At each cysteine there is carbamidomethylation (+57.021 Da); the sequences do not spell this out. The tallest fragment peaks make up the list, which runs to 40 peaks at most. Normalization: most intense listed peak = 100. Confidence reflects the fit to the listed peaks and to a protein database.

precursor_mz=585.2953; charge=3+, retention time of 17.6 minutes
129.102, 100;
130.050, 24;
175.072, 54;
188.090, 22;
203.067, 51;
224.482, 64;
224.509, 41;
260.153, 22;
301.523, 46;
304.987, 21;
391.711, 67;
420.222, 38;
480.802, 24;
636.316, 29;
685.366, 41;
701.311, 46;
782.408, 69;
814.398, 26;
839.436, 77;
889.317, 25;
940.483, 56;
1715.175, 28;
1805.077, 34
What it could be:
#1 DSSDKPALTGPSEGHKK, fairly confident, 90%
Modifications: none
Elemental formula: C73H120N22O28
Intensity explained: 62%
Cleavages seen: 6 of 16
Neutral mass: 1752.864 Da
Order not shown by the fragments: D1-S2, S3-A7, S12-K17
Matched peaks: y1-18 (129.102); y8 (839.436); y7 (782.408); y7^2+ (391.711); y9 (940.483); a2 (175.072); b2 (203.067); b7 (701.311); y6 (685.366); y8^2+ (420.222); b8 (814.398)

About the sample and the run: The sample was prepared from Streptomyces peucetius subsp. caesius. Digestion of the proteins employed trypsin. Fragment spectra were generated by HCD and measured on Q Exactive HF.